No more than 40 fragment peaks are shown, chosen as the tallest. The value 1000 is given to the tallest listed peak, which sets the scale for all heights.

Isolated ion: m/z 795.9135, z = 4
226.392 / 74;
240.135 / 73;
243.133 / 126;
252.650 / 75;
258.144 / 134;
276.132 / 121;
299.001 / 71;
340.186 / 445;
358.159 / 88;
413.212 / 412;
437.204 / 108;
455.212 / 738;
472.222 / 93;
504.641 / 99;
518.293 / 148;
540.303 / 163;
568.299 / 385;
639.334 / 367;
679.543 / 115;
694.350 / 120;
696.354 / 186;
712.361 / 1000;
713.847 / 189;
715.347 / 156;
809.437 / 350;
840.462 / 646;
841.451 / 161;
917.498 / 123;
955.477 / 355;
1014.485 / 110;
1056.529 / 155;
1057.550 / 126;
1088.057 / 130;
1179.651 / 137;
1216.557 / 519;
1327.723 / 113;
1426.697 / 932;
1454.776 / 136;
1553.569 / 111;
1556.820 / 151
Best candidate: AQPLEDLAGLKELFQTPIC(+57.02)TDKPTTHEK
Conf.: fairly confident, 90%
Lower-ranked matches: none
Theoretical neutral mass: 3179.6173 Da; Error: +2.4 ppm; Share of listed intensity explained: 76%; Bond coverage: 7 of 27; Protein match: Proliferation marker protein Ki-67 (MKI67, P46013); Species: Homo sapiens
Explained peaks: 712.361 y6, 1426.697 y12, 455.212 int PLED, 840.462 y7, 1216.557 y10, 340.186 int PLE, 413.212 y3, 568.299 int PLEDL, 639.334 int PLEDLA, 955.477 y8, 713.847 y12 2+, 715.347 int PIC(+57.02)TDK, 1056.529 y9, 518.293 int KELF, 258.144 y2-H2O, 243.133 int LE, 917.498 b17-H2O 2+, 276.132 int FQ, 694.350 y6-H2O, 1014.485 y17-NH3 2+, 472.222 int TPIC(+57.02), 358.159 int LED

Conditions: Organism of origin: Homo sapiens. The sample: material: cultured cells; fraction: HILIC fraction 13. Cleavage enzyme: trypsin. Fragmentation was carried out by HCD.